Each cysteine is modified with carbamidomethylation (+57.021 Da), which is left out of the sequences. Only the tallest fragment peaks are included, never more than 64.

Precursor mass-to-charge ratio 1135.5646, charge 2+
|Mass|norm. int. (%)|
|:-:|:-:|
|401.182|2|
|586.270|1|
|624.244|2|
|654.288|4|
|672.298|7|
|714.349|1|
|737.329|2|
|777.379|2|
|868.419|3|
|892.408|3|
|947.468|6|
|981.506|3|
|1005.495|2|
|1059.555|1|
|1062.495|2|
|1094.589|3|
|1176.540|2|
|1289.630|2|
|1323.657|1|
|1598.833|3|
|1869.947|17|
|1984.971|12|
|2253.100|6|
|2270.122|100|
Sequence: WVDPSSPVLLNDPILCDMAK
Match probability: 0.99
Mods: only the fixed ones | Elemental formula: C101H160N24O31S2 | Theoretical neutral mass: 2269.1123 Da | Precursor mass error: +1.0 ppm | Intensity explained: 91% | Backbone bonds with an ion: 10 of 19 | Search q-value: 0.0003 | Taxon: Mus musculus | Measured neutral mass: 2269.115 Da | Residues the ladder does not order: W1-V2, P4-S6, P7-V8, P13-I14, C16-K20
Fragment ions: 624.244 y5 | 737.329 y6 | 947.468 y8 | 1062.495 y9 | 1176.540 y10 | 1289.630 y11 | 1598.833 y14 | 1869.947 y17 | 1984.971 y18 | 401.182 b3 | 672.298 b6 | 868.419 b8 | 981.506 b9 | 1094.589 b10 | 1323.657 b12 | 654.288 b6-H2O | 2270.122 parent

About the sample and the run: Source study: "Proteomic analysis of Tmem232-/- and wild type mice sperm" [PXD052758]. Sample from Mus musculus. Conditions of this sample: material: sperm from caudal epididymis; time: 8 weeks old; multiplexed genotypes: Tmem232 knockout and wild type. The peptides result from digestion with trypsin. The mass spectrometer was timsTOF Pro. The software merged each recognised isotope cluster into one peak at charge 1.